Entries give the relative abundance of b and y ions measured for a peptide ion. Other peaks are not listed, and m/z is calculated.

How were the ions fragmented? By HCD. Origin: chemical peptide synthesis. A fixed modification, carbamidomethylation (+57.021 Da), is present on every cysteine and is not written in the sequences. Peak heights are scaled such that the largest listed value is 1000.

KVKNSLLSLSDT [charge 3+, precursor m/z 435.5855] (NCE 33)
```text
120.066 (I=1000) "y1"
228.171 (I=80) "b2"
235.092 (I=210) "y2"
279.174 (I=20) "b5(2+)"
322.124 (I=20) "y3"
335.716 (I=70) "b6(2+)"
356.266 (I=30) "b3"
392.258 (I=50) "b7(2+)"
435.774 (I=110) "b8(2+)"
470.309 (I=40) "b4"
492.316 (I=30) "b9(2+)"
535.832 (I=20) "b10(2+)"
557.341 (I=70) "b5"
593.346 (I=30) "b11(2+)"
670.425 (I=120) "b6"
783.509 (I=90) "b7"
870.541 (I=120) "b8"
```

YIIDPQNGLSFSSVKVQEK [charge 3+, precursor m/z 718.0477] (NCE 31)
```text
147.113 (I=61) "y1"
276.155 (I=41) "y2"
277.155 (I=571) "b2"
390.239 (I=41) "b3"
404.214 (I=82) "y3"
503.282 (I=102) "y4"
505.266 (I=61) "b4"
569.809 (I=41) "y10(2+)"
631.377 (I=102) "y5"
654.862 (I=31) "y12(2+)"
711.883 (I=71) "y13(2+)"
730.446 (I=31) "y6"
775.912 (I=51) "y14(2+)"
817.478 (I=61) "y7"
824.439 (I=1000) "y15(2+)"
825.430 (I=490) "b15(2+)"
881.952 (I=204) "y16(2+)"
901.441 (I=10) "b8"
904.510 (I=122) "y8"
938.494 (I=163) "y17(2+)"
938.994 (I=245) "b17(2+)"
1051.578 (I=71) "y9"
1138.610 (I=173) "y10"
1251.694 (I=20) "y11"
1308.716 (I=61) "y12"
1422.759 (I=61) "y13"
```

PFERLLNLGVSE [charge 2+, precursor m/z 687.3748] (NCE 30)
```text
148.060 (I=220) "y1"
235.092 (I=1000) "y2"
245.128 (I=40) "b2"
334.161 (I=50) "y3"
374.171 (I=20) "b3"
378.724 (I=30) "b6(2+)"
391.182 (I=50) "y4"
435.745 (I=280) "b7(2+)"
492.287 (I=120) "b8(2+)"
504.266 (I=30) "y5"
520.798 (I=390) "b9(2+)"
530.272 (I=60) "b4"
570.332 (I=70) "b10(2+)"
613.848 (I=70) "b11(2+)"
618.309 (I=20) "y6"
643.356 (I=50) "b5"
756.440 (I=200) "b6"
870.483 (I=280) "b7"
983.567 (I=220) "b8"
1000.579 (I=20) "y9"
1040.589 (I=700) "b9"
1129.621 (I=70) "y10"
1139.657 (I=420) "b10"
1226.689 (I=30) "b11"
1276.690 (I=40) "y11"
```

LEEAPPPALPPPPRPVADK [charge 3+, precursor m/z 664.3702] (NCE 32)
```text
147.113 (I=50) "y1"
243.134 (I=950) "b2"
262.140 (I=20) "y2"
372.177 (I=470) "b3"
440.256 (I=100) "y8(2+)"
443.214 (I=200) "b4"
488.782 (I=210) "y9(2+)"
529.298 (I=30) "y5"
537.309 (I=780) "y10(2+)"
540.266 (I=50) "b5"
593.851 (I=50) "y11(2+)"
637.319 (I=30) "b6"
677.896 (I=200) "y13(2+)"
726.422 (I=860) "y14(2+)"
774.948 (I=990) "y15(2+)"
782.452 (I=50) "y7"
805.409 (I=60) "b8"
810.467 (I=40) "y16(2+)"
874.988 (I=10) "y17(2+)"
879.505 (I=140) "y8"
918.493 (I=40) "b9"
976.557 (I=230) "y9"
1073.610 (I=1000) "y10"
1186.694 (I=50) "y11"
1257.731 (I=20) "y12"
1354.784 (I=130) "y13"
1451.837 (I=40) "y14"
```

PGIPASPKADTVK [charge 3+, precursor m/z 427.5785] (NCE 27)
```text
147.113 (I=150) "y1"
155.081 (I=300) "b2"
246.181 (I=10) "y2"
268.166 (I=180) "b3"
347.229 (I=70) "y3"
365.218 (I=20) "b4"
379.724 (I=120) "y7(2+)"
423.240 (I=90) "y8(2+)"
436.255 (I=40) "b5"
458.759 (I=20) "y9(2+)"
467.753 (I=30) "b10(2+)"
507.285 (I=1000) "y10(2+)"
518.277 (I=10) "b11(2+)"
523.287 (I=50) "b6"
533.293 (I=70) "y5"
563.827 (I=70) "y11(2+)"
592.338 (I=200) "y12(2+)"
661.388 (I=40) "y6"
758.441 (I=100) "y7"
845.473 (I=40) "y8"
916.510 (I=20) "y9"
1013.563 (I=40) "y10"
```

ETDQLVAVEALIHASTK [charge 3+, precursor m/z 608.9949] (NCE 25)
```text
147.113 (I=10) "y1"
231.098 (I=50) "b2"
248.160 (I=10) "y2"
335.193 (I=20) "y3"
385.232 (I=20) "y7(2+)"
406.230 (I=40) "y4"
420.751 (I=30) "y8(2+)"
474.183 (I=10) "b4"
485.272 (I=110) "y9(2+)"
534.806 (I=200) "y10(2+)"
543.289 (I=80) "y5"
570.325 (I=1000) "y11(2+)"
587.267 (I=30) "b5"
619.859 (I=1000) "y12(2+)"
656.373 (I=90) "y6"
676.401 (I=480) "y13(2+)"
686.336 (I=10) "b6"
740.430 (I=90) "y14(2+)"
757.373 (I=10) "b7"
769.457 (I=50) "y7"
797.944 (I=220) "y15(2+)"
840.494 (I=70) "y8"
848.467 (I=30) "y16(2+)"
969.536 (I=90) "y9"
1068.605 (I=30) "y10"
1139.642 (I=40) "y11"
```

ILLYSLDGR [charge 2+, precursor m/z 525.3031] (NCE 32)
```text
175.119 (I=20) "y1"
227.175 (I=670) "b2"
232.140 (I=270) "y2"
340.259 (I=90) "b3"
347.167 (I=40) "y3"
355.677 (I=10) "y6(2+)"
460.251 (I=60) "y4"
547.283 (I=410) "y5"
710.347 (I=700) "y6"
823.431 (I=1000) "y7"
936.515 (I=170) "y8"
```

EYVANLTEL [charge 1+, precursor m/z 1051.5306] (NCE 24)
```text
362.192 (I=130) "y3"
392.182 (I=80) "b3"
463.219 (I=70) "b4"
475.276 (I=50) "y4"
577.262 (I=290) "b5"
589.319 (I=230) "y5"
660.356 (I=240) "y6"
690.346 (I=1000) "b6"
759.425 (I=120) "y7"
791.393 (I=490) "b7"
920.436 (I=530) "b8"
```